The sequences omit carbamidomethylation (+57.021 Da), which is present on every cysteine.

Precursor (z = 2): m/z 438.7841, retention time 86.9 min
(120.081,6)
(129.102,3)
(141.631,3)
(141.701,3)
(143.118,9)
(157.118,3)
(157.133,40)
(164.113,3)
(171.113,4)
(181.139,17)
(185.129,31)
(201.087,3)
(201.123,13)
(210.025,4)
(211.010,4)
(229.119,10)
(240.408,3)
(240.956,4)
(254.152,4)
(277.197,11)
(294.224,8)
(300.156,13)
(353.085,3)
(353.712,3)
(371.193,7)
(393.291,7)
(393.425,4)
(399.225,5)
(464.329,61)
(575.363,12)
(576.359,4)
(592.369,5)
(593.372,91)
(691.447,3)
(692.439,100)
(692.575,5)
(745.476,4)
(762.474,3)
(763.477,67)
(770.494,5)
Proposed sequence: LAVEAVLR[Label:13C(6)] [99%]
Molecular formula: C33[13C]6H71N11O11 | Monoisotopic mass: 875.5536 Da | Mass error: +0.1 ppm | Matched intensity: 87% | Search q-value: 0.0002 | Protein match: T-complex protein 1 subunit beta (CCT2, P78371) | Protein positions: 182-189 | Residues the ladder does not order: none
Peak labels: 143.118 int. AV-CO | 157.133 a2 | 164.113 y1-NH3 | 171.113 int. AV | 181.139 y1 | 185.129 b2 | 201.087 int. EA | 201.123 int. VE-CO | 229.119 int. VE | 277.197 y2-NH3 | 294.224 y2 | 300.156 int. AVE | 371.193 int. AVEA | 393.291 y3 | 399.225 int. VEAV | 464.329 y4 | 575.363 y5-H2O | 593.372 y5 | 692.439 y6 | 763.477 y7

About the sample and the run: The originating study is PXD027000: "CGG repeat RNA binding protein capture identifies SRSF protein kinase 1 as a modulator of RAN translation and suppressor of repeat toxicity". In terms of species, the sample is from Homo sapiens. The sample: strain: HEK293T; material: cells; extract: FLAG pull-down of PP7-tagged RNA. The protease used was trypsin. These are HCD spectra acquired on Orbitrap Fusion.